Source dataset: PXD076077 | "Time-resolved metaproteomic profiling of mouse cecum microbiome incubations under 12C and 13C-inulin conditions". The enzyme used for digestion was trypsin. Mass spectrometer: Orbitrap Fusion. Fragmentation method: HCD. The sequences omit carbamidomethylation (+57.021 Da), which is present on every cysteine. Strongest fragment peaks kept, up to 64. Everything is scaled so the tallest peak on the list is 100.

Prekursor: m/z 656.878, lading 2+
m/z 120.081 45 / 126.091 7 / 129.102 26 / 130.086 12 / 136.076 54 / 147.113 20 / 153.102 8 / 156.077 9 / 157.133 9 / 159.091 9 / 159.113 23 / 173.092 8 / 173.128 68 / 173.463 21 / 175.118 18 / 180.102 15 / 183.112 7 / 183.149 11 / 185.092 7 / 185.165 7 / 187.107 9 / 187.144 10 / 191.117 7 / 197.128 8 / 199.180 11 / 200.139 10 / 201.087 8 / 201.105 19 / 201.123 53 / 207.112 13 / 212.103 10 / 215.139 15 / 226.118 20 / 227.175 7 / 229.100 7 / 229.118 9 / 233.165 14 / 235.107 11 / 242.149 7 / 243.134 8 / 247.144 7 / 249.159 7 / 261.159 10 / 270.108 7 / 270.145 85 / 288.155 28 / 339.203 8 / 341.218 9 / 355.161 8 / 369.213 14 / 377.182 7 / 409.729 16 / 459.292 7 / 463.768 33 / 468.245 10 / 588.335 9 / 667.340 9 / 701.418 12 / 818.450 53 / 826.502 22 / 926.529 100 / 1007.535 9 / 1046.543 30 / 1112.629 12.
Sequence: SLSVPQIEQALK
Assignment confidence: 99%
Chemical formula: C58H101N15O19 | Share of listed intensity explained: 45% | Bonds covered: 7 of 11 | Stretches of unproven order: S1-L2, P5-Q6, Q9-L11
Labelled peaks: y1 = 147.113; y4 = 459.292; y5 = 588.335; y6 = 701.418; y8 = 926.529; y8++ = 463.768; y10 = 1112.629; b2 = 201.123; b3 = 288.155; y1-H2O = 129.102; y1-NH3 = 130.086; b2-H2O = 183.112; b3-H2O = 270.145; b4-H2O = 369.213; a2 = 173.128; PQI internal = 339.203; PQIE internal = 468.245; PQIEQA internal = 667.340